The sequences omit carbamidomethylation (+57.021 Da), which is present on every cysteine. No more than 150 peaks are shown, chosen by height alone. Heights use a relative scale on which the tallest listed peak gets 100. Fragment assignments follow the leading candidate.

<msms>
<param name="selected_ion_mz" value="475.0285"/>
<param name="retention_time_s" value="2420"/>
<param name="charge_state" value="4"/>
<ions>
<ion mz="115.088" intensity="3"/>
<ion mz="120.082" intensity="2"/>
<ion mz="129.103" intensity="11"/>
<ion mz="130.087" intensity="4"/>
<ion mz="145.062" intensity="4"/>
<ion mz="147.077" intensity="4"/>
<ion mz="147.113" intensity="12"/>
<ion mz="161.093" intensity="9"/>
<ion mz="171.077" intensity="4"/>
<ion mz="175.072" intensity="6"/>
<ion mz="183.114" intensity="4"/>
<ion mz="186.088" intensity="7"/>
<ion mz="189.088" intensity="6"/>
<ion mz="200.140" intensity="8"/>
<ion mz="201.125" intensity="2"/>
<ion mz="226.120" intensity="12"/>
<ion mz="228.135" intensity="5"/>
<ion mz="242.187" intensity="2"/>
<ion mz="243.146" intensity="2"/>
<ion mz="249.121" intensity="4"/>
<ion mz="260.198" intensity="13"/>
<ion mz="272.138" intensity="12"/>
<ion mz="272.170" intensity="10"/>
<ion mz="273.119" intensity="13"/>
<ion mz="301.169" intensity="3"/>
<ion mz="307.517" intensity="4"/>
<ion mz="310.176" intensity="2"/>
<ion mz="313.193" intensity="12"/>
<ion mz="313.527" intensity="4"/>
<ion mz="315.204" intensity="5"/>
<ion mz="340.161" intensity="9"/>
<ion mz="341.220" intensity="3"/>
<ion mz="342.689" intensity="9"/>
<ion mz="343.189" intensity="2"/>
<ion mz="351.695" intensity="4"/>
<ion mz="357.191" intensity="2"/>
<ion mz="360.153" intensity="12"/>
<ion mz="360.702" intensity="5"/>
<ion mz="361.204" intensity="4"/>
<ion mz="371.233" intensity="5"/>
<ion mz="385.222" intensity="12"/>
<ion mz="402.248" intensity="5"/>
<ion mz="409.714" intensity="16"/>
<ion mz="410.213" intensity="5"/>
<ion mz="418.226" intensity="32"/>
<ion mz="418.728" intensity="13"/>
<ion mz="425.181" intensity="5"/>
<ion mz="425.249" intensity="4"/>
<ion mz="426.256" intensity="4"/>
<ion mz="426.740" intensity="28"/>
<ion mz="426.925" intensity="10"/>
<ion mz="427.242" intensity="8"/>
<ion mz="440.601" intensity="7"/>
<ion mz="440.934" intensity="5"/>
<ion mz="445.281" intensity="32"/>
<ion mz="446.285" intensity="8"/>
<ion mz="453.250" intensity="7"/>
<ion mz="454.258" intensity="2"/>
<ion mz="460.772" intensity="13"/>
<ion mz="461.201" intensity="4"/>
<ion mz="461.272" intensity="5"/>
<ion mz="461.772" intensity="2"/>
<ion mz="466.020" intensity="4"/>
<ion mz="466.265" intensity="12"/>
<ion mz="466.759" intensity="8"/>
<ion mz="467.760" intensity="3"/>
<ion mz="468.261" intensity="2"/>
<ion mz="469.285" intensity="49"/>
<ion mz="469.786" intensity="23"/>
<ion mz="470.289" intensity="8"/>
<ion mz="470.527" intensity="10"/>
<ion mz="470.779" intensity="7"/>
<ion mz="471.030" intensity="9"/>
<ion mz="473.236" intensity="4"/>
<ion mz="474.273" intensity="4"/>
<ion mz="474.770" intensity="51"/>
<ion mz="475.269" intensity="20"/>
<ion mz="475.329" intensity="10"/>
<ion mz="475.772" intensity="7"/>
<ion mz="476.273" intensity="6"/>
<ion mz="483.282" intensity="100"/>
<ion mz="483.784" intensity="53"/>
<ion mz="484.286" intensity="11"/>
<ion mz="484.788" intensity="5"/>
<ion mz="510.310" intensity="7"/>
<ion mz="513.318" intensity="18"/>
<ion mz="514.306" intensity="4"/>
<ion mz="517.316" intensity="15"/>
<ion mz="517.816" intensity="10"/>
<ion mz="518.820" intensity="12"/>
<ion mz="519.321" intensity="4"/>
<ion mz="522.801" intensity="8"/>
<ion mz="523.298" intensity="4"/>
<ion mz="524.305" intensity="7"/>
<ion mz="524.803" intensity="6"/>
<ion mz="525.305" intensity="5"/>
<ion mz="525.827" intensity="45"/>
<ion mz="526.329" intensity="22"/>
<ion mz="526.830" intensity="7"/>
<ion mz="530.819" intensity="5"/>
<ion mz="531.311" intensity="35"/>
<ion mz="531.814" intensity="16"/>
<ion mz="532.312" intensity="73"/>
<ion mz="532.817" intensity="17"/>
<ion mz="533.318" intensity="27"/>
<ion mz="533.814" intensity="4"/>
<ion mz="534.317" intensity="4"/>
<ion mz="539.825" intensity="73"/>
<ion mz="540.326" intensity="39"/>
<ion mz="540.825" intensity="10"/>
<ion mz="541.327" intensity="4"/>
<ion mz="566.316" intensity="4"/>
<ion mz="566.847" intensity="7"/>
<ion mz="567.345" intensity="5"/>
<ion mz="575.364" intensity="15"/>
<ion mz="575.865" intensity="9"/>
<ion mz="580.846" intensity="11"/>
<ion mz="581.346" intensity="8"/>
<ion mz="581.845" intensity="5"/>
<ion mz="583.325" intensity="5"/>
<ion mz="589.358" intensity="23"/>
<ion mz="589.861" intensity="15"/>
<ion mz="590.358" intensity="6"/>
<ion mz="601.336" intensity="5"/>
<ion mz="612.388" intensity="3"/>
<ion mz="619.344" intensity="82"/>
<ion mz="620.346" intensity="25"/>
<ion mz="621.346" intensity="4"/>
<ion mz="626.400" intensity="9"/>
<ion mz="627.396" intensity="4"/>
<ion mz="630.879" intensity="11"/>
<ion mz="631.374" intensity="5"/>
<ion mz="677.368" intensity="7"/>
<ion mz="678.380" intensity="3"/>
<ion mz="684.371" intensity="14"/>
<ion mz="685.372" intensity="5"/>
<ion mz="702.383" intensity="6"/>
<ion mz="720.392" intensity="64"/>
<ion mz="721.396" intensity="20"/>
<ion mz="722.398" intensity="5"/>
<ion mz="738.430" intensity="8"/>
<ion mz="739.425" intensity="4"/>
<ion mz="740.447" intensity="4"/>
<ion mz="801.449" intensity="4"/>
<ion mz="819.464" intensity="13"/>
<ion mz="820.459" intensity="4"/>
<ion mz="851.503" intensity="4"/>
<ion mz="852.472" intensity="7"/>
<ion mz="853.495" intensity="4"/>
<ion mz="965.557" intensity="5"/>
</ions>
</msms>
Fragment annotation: [(129.103, "y1-H2O"), (130.087, "y1-NH3"), (145.062, "int(SG)"), (147.077, "int(SS-CO)"), (147.113, "y1"), (161.093, "int(TS-CO)"), (171.077, "int(TS-H2O)"), (175.072, "int(SS)"), (183.114, "int(VT-H2O)"), (186.088, "int(GQ)"), (189.088, "int(TS)"), (200.140, "int(NI-CO)"), (201.125, "int(VT)"), (226.120, "int(PQ)"), (228.135, "int(NI)"), (242.187, "y2-H2O"), (260.198, "y2"), (272.138, "b2"), (273.119, "int(SGQ)"), (301.169, "y6-H2O^2"), (310.176, "y6^2"), (340.161, "int(PQN)"), (341.220, "int(NIL)"), (351.695, "y7-H2O^2"), (360.153, "int(SSGQ)"), (360.702, "y7^2"), (361.204, "y7^2 13C"), (371.233, "y3-NH3"), (385.222, "b3"), (418.226, "b7-NH3^2"), (418.728, "b7-NH3^2 13C"), (426.740, "b7^2"), (426.925, "b11^3"), (427.242, "b7^2 13C"), (445.281, "y4"), (446.285, "y4 13C"), (453.250, "int(PQNI)"), (454.258, "int(PQNI) 13C"), (468.261, "int(KPQN)"), (470.527, "p-H2O^4"), (470.779, "p-H2O^4 13C"), (471.030, "p-H2O^4 13C2"), (483.282, "b8^2"), (483.784, "b8^2 13C"), (484.286, "b8^2 13C2"), (484.788, "b8^2 13C3"), (513.318, "b4"), (514.306, "y5-H2O"), (530.819, "b9-H2O^2"), (531.311, "b9-NH3^2"), (531.814, "b9-NH3^2 13C"), (532.312, "y5"), (533.318, "y5 13C"), (534.317, "y5 13C2"), (539.825, "b9^2"), (540.326, "b9^2 13C"), (540.825, "b9^2 13C2"), (541.327, "b9^2 13C3"), (580.846, "b10-NH3^2"), (581.346, "b10-NH3^2 13C"), (581.845, "b10-NH3^2 13C2"), (589.358, "b10^2"), (589.861, "b10^2 13C"), (590.358, "b10^2 13C2"), (601.336, "y6-H2O"), (619.344, "y6"), (620.346, "y6 13C"), (621.346, "y6 13C2"), (630.879, "b11-H2O^2"), (702.383, "y7-H2O"), (720.392, "y7"), (721.396, "y7 13C"), (722.398, "y7 13C2"), (738.430, "b6"), (801.449, "y8-H2O"), (819.464, "y8"), (852.472, "b7"), (965.557, "b8")]
Leading candidate: RDLKPQNILVTSSGQIK - 0.99
Mods: none
Elemental formula: C82H145N25O26
Theoretical neutral mass: 1896.0793 Da
Precursor mass error: +3.0 ppm
Share of listed intensity explained: 65%
Source protein: Cyclin-dependent kinase 6 (CDK6, Q00534)
Position in protein: 144-160

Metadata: The sample comes from Homo sapiens. For these spectra the fragmentation method was HCD.